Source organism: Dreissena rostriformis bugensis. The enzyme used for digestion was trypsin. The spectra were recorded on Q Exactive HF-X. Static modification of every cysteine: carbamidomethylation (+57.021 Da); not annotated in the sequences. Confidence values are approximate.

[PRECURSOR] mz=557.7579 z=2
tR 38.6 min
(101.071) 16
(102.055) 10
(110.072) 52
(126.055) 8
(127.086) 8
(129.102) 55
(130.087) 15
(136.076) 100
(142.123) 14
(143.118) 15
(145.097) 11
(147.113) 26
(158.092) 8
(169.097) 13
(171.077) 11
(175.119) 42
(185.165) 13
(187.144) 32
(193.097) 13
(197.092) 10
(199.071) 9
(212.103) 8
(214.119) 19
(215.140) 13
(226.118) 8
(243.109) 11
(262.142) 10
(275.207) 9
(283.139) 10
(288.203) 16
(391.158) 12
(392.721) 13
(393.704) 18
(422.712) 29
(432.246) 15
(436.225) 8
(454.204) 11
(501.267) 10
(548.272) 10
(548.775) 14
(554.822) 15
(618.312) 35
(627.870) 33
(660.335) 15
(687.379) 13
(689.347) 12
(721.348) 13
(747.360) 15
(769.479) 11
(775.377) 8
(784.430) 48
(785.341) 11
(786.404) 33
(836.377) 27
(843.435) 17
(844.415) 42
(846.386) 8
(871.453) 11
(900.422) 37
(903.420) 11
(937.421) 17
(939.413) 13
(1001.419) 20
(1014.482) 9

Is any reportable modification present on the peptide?
Yes. Modification list: oxidation on M7.

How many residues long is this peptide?
Residue count: 10.

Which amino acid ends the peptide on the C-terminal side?
K, lysine.

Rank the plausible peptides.
1. ITDGYEM[Oxidation]AAK | 99%

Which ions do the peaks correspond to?
y1+ at 147.113, y4+ at 436.225, y5++ at 283.139, y7+ at 785.341, y9+ at 1001.419, b2+ at 215.140, y1-H2O+ at 129.102, y1-NH3+ at 130.087, y5-CH4SO+ at 501.267, y7-CH4SO+ at 721.348, y8-CH4SO+ at 836.377, y9-CH4SO+ at 937.421, a2+ at 187.144, imm. E at 102.055, imm. Y at 136.076

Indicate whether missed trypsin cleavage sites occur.
Zero.

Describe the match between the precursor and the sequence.
By calculation the m/z is 557.7579, which means an error of 0.0 ppm.

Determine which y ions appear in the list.
y1, y4, y5, y7 and y9.